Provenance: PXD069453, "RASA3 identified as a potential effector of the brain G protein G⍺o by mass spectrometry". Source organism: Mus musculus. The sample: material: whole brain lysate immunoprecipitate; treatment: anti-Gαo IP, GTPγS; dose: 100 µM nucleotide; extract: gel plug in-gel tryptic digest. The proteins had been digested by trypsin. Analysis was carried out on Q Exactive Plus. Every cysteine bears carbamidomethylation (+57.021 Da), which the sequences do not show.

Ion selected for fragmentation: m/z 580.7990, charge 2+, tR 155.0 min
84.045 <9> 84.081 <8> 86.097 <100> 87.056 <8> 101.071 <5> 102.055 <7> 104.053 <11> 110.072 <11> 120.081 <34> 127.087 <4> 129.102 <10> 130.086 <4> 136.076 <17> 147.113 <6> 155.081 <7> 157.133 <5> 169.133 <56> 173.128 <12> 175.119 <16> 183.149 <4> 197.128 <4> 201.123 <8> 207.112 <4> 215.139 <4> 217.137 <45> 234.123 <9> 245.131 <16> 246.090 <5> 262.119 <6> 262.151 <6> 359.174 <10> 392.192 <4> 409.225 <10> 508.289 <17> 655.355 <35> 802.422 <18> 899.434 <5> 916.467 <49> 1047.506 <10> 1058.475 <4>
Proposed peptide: LMNFFVFSR - 99%
PTMs: none
Cleavages seen: 7 of 8
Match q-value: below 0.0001
From protein: Mesoderm-specific transcript protein (Mest, Q07646)
Peak labels:
84.045 <9> [?] 84.081 <8> [?] 86.097 <100> [imm L/I] 87.056 <8> [imm N] 101.071 <5> [?] 102.055 <7> [?] 104.053 <11> [imm M] 110.072 <11> [?] 120.081 <34> [imm F] 127.087 <4> [?] 129.102 <10> [?] 130.086 <4> [?] 136.076 <17> [?] 147.113 <6> [?] 155.081 <7> [?] 157.133 <5> [?] 169.133 <56> [?] 173.128 <12> [?] 175.119 <16> [y(1)] 183.149 <4> [?] 197.128 <4> [?] 201.123 <8> [?] 207.112 <4> [?] 215.139 <4> [?] 217.137 <45> [a(2)] 234.123 <9> [int NF-CO] 245.131 <16> [b(2)] 246.090 <5> [int MN] 262.119 <6> [int NF] 262.151 <6> [y(2)] 359.174 <10> [b(3)] 392.192 <4> [y(3)-NH3] 409.225 <10> [?] 508.289 <17> [y(4)] 655.355 <35> [y(5)] 802.422 <18> [y(6)] 899.434 <5> [?] 916.467 <49> [y(7)] 1047.506 <10> [y(8)] 1058.475 <4> [?]